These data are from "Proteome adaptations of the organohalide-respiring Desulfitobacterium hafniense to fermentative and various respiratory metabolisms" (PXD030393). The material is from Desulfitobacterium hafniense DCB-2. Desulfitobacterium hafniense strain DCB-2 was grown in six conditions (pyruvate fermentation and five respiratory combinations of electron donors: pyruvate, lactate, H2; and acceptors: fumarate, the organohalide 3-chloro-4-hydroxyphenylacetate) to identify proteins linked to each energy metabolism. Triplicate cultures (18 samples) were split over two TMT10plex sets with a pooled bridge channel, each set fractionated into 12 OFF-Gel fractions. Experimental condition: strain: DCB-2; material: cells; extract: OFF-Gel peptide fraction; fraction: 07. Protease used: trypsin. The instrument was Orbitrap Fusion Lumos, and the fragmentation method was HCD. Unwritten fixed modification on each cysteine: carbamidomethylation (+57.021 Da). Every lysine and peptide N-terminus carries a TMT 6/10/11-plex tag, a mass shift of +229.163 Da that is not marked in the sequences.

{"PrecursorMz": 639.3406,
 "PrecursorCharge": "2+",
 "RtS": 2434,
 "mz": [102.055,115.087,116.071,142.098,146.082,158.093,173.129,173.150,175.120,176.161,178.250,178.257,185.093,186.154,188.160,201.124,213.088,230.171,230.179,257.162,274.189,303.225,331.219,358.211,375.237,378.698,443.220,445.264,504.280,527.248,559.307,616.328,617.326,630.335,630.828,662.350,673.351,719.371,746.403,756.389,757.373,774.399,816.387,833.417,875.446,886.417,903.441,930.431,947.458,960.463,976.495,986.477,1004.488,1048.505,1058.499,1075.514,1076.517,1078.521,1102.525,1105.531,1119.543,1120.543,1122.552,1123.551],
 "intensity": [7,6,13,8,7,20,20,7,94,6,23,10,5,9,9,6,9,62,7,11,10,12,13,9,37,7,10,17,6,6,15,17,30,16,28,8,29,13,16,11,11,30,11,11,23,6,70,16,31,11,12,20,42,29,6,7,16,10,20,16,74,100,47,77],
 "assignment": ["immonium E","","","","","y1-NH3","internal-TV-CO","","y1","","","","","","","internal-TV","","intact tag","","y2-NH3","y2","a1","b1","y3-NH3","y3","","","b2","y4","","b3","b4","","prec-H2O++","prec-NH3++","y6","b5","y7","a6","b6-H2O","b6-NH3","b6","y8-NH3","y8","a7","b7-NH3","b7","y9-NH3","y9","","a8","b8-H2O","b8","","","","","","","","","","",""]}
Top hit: TNNGGTETVR (99%)
Mods: only the fixed ones
Chemical formula: C48[13C]4H89N16[15N]O20
Error: +7.2 ppm
Bond coverage: 9 of 9
From protein: GerMN domain-containing protein (Dhaf_0896, B8FY72)
Protein positions: 87-96
Observed mass: 1276.667 Da
Stretches of unproven order: none